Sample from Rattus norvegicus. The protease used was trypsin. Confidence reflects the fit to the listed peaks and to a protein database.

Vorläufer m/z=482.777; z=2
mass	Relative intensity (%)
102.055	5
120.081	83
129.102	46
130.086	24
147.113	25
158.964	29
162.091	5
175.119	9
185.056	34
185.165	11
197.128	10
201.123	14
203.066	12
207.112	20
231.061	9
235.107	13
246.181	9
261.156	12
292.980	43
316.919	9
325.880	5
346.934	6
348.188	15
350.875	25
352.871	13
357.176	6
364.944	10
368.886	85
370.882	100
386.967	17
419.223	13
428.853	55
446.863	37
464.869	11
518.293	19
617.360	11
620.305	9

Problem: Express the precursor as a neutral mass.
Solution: It comes to 963.539 Da, via (m/z − 1.00728) × 2.

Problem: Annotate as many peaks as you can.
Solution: 147.113 is y1 +K, 261.156 is y2 +N, 419.223 is y4 +AS, 518.293 is y5 +V, 235.107 is b2 +FS, 348.188 is b3 +I, 617.360 is b6 +VVA, 129.102 is y1-H2O, 130.086 is y1-NH3, 207.112 is a2, 120.081 is imm(F)

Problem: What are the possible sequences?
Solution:
  FSIVVASNK 0.99

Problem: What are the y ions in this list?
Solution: y1, y2, y4 and y5.

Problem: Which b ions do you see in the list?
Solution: b2, b3 and b6.